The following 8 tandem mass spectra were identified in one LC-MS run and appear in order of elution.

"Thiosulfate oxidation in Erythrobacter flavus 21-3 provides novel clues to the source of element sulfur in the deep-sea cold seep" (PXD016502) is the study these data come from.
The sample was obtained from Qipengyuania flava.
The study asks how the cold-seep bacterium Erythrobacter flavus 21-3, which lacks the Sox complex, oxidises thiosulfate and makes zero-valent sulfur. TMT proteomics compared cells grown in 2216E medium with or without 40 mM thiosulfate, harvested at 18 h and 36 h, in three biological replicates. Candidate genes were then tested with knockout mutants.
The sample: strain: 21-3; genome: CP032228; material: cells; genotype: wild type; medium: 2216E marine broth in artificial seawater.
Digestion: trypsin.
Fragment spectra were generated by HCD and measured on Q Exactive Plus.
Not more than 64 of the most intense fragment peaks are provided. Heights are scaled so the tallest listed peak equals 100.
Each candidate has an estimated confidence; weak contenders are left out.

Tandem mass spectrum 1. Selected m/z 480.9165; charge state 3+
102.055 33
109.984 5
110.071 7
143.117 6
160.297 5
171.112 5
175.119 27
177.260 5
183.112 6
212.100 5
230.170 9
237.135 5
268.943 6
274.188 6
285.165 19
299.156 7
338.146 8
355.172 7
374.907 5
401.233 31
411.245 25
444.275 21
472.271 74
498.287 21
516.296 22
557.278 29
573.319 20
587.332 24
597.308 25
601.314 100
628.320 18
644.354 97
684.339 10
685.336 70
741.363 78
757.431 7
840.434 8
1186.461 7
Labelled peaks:
175.119 → y1
274.188 → y2
411.245 → y3
597.308 → y5
299.156 → y5²⁺
684.339 → y6
741.363 → y7
840.434 → y8
401.233 → b2
472.271 → b3
601.314 → b4
444.275 → a3
573.319 → a4
237.135 → int HV
102.055 → E immonium
110.071 → H immonium
230.170 → intact tag
Plausible peptides:
- [+229.1629]-GNAEVGSGEHVR	almost certain, 99%
Calculated mass: 1439.7320 Da
Precursor mass error: -3.0 ppm
Matched intensity: 56%
Order taken from the database: G1-N2, G8-E9

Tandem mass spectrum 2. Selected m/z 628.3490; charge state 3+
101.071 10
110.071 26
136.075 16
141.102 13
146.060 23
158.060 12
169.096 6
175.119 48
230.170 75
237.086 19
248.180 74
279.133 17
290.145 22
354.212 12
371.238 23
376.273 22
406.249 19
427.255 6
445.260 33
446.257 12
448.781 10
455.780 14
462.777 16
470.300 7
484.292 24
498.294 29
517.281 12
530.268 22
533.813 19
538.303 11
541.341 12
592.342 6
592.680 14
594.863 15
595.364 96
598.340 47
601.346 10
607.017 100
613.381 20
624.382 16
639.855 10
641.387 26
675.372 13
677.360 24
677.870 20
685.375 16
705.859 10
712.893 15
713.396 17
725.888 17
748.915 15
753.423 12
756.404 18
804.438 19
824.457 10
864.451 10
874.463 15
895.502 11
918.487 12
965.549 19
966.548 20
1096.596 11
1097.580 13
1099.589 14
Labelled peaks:
175.119 → y1
371.238 → y3
470.300 → y4
541.341 → y5
427.255 → b6²⁺
462.777 → b7²⁺
498.294 → b8²⁺
533.813 → b9²⁺
598.340 → b10²⁺
354.212 → y3-NH3
624.382 → y6-CH4SO
753.423 → y7-CH4SO
824.457 → y8-CH4SO
895.502 → y9-CH4SO
607.017 → precursor-CH4SO³⁺
230.170 → intact tag
Plausible peptides:
- [+229.1629]-RAPTPTAAAEM[+15.9949]AVPVR	almost certain, 99%
Calculated mass: 1882.0298 Da
Precursor mass error: -2.4 ppm
Matched intensity: 33%
Protein match: Exodeoxyribonuclease 7 large subunit (xseA, A0A3T1CF67)
Residues: 309-324
Order taken from the database: R1-T6, P14-V15

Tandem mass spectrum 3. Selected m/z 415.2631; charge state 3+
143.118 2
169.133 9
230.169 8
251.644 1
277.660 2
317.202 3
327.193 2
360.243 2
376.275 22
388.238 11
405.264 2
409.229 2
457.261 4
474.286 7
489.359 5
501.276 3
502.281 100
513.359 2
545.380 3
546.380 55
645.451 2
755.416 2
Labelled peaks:
376.275 → y1
489.359 → y2
546.380 → y3
645.451 → y4
317.202 → b1
388.238 → b2
502.281 → b3
755.416 → b6
360.243 → a2
474.286 → a3
230.169 → intact tag
Plausible peptides:
- [+229.1629]-SANPVGIK[+229.1629]	almost certain, 99%
Calculated mass: 1242.7702 Da
Precursor mass error: -2.2 ppm
Matched intensity: 88%
Order taken from the database: none

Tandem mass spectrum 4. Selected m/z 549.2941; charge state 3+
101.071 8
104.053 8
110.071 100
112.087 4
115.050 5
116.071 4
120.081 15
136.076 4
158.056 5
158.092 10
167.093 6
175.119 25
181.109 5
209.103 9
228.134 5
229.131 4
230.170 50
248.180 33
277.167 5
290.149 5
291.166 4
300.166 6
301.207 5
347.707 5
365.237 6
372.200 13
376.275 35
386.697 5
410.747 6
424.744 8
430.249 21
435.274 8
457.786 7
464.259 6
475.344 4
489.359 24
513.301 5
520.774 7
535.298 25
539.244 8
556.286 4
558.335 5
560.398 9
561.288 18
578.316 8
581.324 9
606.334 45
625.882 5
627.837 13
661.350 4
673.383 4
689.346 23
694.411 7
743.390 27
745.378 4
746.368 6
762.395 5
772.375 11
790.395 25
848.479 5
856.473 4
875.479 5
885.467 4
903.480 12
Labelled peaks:
175.119 → y1
464.259 → y4
535.298 → y5
606.334 → y6
743.390 → y7
372.200 → y7²⁺
856.473 → y8
301.207 → b1
430.249 → b2
561.288 → b3
689.346 → b4
790.395 → b5
903.480 → b6
520.774 → b7²⁺
556.286 → b8²⁺
158.092 → y1-NH3
229.131 → y2-NH3
300.166 → y3-NH3
772.375 → b5-H2O
885.467 → b6-H2O
661.350 → a4
762.395 → a5
875.479 → a6
181.109 → int HA-CO
209.103 → int HA
290.149 → int AAF
101.071 → Q immonium
104.053 → M immonium
110.071 → H immonium
112.087 → R-NH3 immonium
120.081 → F immonium
230.170 → intact tag
Plausible peptides:
- [+229.1629]-AEMQTLHAAFAAR	almost certain, 99%
Calculated mass: 1644.8609 Da
Precursor mass error: -0.3 ppm
Matched intensity: 66%
Protein match: Arginine--tRNA ligase (argS, A0A3T1CGZ1)
Residues: 2-14
Order taken from the database: F10-A12

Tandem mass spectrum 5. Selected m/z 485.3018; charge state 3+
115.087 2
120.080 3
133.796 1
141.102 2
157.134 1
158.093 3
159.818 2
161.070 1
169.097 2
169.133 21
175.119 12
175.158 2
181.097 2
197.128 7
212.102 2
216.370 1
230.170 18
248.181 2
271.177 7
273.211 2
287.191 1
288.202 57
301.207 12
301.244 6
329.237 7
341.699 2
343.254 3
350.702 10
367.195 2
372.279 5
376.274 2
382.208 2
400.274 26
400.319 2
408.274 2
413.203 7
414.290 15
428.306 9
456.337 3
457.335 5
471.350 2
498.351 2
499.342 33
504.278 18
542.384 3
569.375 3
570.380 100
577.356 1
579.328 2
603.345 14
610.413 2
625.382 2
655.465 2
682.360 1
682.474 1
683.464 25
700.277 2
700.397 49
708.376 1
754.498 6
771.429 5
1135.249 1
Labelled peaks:
175.119 → y1
288.202 → y2
504.278 → y4
603.345 → y5
700.397 → y6
350.702 → y6²⁺
771.429 → y7
301.207 → b1
400.274 → b2
499.342 → b3
570.380 → b4
683.464 → b5
754.498 → b6
158.093 → y1-NH3
271.177 → y2-NH3
341.699 → y6-H2O²⁺
273.211 → a1
372.279 → a2
471.350 → a3
542.384 → a4
655.465 → a5
141.102 → int AP-CO
169.097 → int AP
169.133 → int PV-CO
197.128 → int PV
413.203 → int PVTD
230.170 → intact tag
Plausible peptides:
- [+229.1629]-AVVAIAPVTDLR	almost certain, 99%
Calculated mass: 1452.8867 Da
Precursor mass error: -2.2 ppm
Matched intensity: 82%
Protein match: S9 family peptidase (D0Y83_10260, A0A5P6NCA8)
Residues: 547-558
Order taken from the database: T9-D10

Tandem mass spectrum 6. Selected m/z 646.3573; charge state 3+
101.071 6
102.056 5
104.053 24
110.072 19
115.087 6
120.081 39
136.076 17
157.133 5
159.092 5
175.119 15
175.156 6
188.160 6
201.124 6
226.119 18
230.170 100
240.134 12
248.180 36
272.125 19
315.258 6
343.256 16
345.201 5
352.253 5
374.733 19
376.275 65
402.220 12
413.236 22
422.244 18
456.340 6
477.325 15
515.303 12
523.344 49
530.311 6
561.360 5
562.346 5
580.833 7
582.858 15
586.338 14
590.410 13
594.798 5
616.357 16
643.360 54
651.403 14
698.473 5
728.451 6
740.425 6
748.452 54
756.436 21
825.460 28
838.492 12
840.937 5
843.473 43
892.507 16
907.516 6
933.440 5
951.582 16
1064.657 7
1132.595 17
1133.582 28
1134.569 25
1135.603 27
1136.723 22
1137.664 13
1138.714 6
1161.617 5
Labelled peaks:
376.275 → y1
523.344 → y2
651.403 → y3
748.452 → y4
374.733 → y4²⁺
892.507 → y6
402.220 → b2
515.303 → b3
586.338 → b4
643.360 → b5
756.436 → b6
843.473 → b7
825.460 → b7-H2O
728.451 → a6
201.124 → int IS
226.119 → int PQ
101.071 → Q immonium
104.053 → M immonium
120.081 → F immonium
230.170 → intact tag
Plausible peptides:
- [+229.1629]-GDLAGISMAGSPQFK[+229.1629]	almost certain, 99%
Calculated mass: 1936.0494 Da
Precursor mass error: +0.4 ppm
Matched intensity: 53%
Order taken from the database: G1-D2, M8-A9, G10-S11

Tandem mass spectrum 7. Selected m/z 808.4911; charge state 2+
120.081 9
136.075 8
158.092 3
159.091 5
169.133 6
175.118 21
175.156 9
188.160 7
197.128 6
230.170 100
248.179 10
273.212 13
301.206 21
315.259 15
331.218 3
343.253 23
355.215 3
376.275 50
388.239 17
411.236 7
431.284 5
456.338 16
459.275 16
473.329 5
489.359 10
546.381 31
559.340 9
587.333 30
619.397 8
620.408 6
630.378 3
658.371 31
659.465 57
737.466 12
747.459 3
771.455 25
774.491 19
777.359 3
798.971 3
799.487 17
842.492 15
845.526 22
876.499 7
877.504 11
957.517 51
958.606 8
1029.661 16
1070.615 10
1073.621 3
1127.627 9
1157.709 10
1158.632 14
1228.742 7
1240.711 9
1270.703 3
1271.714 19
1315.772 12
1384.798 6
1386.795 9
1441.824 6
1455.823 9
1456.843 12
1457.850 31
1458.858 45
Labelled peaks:
376.275 → y1
489.359 → y2
546.381 → y3
659.465 → y4
774.491 → y5
845.526 → y6
958.606 → y7
1157.709 → y9
1228.742 → y10
1315.772 → y11
301.206 → b1
388.239 → b2
459.275 → b3
587.333 → b4
658.371 → b5
771.455 → b6
842.492 → b7
957.517 → b8
1127.627 → b10
1240.711 → b11
273.212 → a1
431.284 → a3
559.340 → a4
630.378 → a5
799.487 → precursor-H2O²⁺
230.170 → intact tag
Plausible peptides:
- [+229.1629]-ASAQALADLGLK[+229.1629]	almost certain, 99%
Calculated mass: 1614.9711 Da
Precursor mass error: -2.1 ppm
Matched intensity: 60%
Order taken from the database: none

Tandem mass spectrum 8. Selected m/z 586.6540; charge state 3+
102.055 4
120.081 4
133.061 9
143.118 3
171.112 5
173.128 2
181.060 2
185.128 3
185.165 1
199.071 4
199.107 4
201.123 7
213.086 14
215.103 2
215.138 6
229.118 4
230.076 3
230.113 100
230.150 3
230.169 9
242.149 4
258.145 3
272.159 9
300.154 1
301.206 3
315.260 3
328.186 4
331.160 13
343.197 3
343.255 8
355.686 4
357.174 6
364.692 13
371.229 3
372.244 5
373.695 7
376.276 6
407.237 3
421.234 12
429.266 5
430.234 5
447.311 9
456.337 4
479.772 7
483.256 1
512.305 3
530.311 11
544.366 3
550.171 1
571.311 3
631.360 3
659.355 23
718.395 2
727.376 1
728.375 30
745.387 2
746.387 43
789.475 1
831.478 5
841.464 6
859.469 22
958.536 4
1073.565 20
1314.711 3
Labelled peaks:
376.276 → y1
447.311 → y2
544.366 → y3
1314.711 → y9
120.081 → F immonium
230.169 → intact tag
Plausible peptides:
- [+229.1629]-DVM[+15.9949]TFLFDPAK[+229.1629]	highly likely, 90%
Calculated mass: 1756.9475 Da
Precursor mass error: -4.2 ppm
Matched intensity: 7%
Order taken from the database: D1-V2, M3-D8